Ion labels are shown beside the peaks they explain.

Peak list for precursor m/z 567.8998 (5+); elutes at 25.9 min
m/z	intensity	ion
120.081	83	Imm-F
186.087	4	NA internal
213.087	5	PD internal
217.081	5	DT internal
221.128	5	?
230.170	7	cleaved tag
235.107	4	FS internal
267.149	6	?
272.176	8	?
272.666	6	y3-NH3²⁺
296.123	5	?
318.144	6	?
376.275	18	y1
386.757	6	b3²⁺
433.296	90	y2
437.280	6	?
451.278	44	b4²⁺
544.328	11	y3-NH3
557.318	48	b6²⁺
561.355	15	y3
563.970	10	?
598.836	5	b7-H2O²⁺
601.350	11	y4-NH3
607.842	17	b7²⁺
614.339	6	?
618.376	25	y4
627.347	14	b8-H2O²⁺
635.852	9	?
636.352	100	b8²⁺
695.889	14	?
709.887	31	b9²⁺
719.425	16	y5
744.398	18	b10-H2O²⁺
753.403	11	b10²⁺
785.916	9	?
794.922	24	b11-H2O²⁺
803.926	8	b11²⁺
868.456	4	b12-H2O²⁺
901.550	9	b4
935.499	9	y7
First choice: [TMT6plex]-K[TMT6plex]NAEPDTGFSTFFSETGQGK[TMT6plex]
Match probability: 0.99
Precursor mass error: -2.4 ppm; Explained intensity: 89%; Cleavages seen: 14 of 19; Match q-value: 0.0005; Source protein: Tubulin alpha chain (CTHT_0015250, G0S1Y1); Position in protein: 41-60; Observed mass: 2834.463 Da; Order taken from the database: K1-A3, P5-D6, S14-E15

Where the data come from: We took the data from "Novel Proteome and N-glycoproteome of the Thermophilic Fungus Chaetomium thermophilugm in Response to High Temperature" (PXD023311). Derived from Thermochaetoides thermophila. Experimental condition: strain: CGMCC 3.17990; material: mycelium; medium: CCM medium; time: 3 days growth; temperature: 30, 50 and 55 °C mixed in one TMT set; fraction: 5. The peptides come from proteins digested with trypsin. Data were collected with HCD fragmentation on Q Exactive Plus.